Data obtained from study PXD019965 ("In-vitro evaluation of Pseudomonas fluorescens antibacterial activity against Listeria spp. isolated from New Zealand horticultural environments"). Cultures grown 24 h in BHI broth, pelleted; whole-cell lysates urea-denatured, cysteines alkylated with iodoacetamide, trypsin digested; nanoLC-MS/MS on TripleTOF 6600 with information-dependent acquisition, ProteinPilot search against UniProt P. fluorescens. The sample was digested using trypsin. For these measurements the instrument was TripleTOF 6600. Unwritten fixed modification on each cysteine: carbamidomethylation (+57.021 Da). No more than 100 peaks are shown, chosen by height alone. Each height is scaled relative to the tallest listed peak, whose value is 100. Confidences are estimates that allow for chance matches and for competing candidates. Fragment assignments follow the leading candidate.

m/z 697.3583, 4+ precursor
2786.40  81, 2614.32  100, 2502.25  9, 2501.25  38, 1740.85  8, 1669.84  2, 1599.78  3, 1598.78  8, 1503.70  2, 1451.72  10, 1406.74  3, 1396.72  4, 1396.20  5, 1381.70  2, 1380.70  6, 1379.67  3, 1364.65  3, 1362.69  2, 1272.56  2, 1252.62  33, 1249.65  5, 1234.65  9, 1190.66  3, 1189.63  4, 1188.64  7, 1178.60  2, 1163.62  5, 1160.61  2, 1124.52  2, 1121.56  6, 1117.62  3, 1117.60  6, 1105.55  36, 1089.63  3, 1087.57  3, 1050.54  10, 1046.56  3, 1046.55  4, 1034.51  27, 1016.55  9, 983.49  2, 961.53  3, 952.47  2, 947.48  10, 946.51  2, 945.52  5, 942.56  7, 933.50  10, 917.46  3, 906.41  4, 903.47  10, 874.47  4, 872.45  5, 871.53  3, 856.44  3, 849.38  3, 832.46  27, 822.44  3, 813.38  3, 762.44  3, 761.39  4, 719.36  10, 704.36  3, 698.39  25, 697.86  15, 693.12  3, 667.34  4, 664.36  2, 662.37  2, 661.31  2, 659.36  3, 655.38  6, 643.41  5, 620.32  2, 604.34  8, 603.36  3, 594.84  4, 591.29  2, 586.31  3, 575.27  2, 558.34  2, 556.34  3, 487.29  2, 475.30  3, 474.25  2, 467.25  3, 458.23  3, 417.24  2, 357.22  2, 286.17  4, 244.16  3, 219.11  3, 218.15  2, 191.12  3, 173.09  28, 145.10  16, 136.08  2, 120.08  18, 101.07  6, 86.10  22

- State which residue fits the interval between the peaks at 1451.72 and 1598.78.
  That is a gap of 147.06, so it matches phenylalanine (F) (residue mass 147.07).

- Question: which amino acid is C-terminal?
  It is lysine (K).

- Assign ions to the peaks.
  {"475.30": "y4", "604.34": "y5 +E", "719.36": "y6 +D", "832.46": "y7 +L", "947.48": "y8 +D", "474.25": "y8(2+)", "1034.51": "y9 +S", "1105.55": "y10 +A", "1252.62": "y11 +F", "1380.70": "y12 +Q", "1451.72": "y13 +A", "1598.78": "y14 +F", "1669.84": "y15 +A", "1740.85": "y16 +A", "2501.25": "y22", "2614.32": "y23 +L", "173.09": "b2 +TA", "286.17": "b3 +L", "357.22": "b4 +A", "933.50": "b8", "1046.56": "b9 +L", "1117.60": "b10 +A", "1188.64": "b11 +A", "1406.74": "b13 +FA", "983.49": "y18-NH3(2+)", "467.25": "b5-H2O", "458.23": "b8-H2O(2+)", "586.31": "b11-NH3(2+)", "145.10": "a2", "2786.40": "prec", "191.12": "AF-CO internal", "219.11": "AF internal", "86.10": "L/I immonium", "101.07": "Q immonium", "120.08": "F immonium", "136.08": "Y immonium", "1381.70": "y12+i", "1599.78": "y14+i", "2502.25": "y22+i"}

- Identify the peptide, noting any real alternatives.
  TALAQYRELAAFAQFASDLDEATRK [99%]

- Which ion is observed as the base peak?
  That peak, m/z 2614.32, is y23: the last 23 residues (LAQYRELAAFAQFASDLDEATRK), charge 1+.

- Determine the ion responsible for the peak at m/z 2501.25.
  The peak at m/z 2501.25 comes from y22, that is, the last 22 residues (AQYRELAAFAQFASDLDEATRK), charge 1+.

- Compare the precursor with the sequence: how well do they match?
  Theory gives m/z 697.3582; the error is then +0.2 ppm.

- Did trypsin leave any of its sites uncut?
  2; cleavage was missed after R7 and R24.